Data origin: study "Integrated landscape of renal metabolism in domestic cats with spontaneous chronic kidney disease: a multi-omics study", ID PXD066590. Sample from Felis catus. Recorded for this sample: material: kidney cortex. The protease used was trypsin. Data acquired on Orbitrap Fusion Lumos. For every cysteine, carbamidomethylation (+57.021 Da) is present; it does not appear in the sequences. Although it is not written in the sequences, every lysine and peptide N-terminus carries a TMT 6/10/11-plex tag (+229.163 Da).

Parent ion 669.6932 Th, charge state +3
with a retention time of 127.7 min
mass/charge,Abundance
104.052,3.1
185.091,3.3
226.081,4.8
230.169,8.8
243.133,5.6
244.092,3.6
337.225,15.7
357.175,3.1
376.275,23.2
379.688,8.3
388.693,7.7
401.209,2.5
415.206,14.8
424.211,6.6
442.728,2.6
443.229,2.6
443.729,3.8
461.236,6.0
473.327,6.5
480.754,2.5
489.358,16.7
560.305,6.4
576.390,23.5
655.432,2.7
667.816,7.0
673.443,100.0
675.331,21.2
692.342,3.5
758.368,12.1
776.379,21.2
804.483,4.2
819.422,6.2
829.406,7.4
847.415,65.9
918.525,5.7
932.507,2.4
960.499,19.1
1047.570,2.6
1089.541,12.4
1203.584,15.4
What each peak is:
m/z 376.28: y1
m/z 489.36: y2
m/z 576.39: y3
m/z 673.44: y4
m/z 337.23: y4 2+
m/z 804.48: y5
m/z 918.53: y6
m/z 1047.57: y7
m/z 461.24: b2
m/z 560.31: b3
m/z 675.33: b4
m/z 776.38: b5
m/z 847.42: b6
m/z 960.50: b7
m/z 1089.54: b8
m/z 1203.58: b9
m/z 655.43: y4-H2O
m/z 443.23: b2-H2O
m/z 758.37: b5-H2O
m/z 829.41: b6-H2O
m/z 819.42: a6
m/z 932.51: a7
m/z 185.09: internal PS
m/z 226.08: internal EN-H2O
m/z 243.13: internal LE
m/z 244.09: internal EN
m/z 357.18: internal LEN
m/z 104.05: imm. M
m/z 230.17: whole tag
Possible identities:
* ACVDTALENMPSLK (confidence 0.99)
Modified residues: only the fixed ones
Backbone bonds with an ion: 12 of 13
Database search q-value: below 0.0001
Stretches of unproven order: A1-C2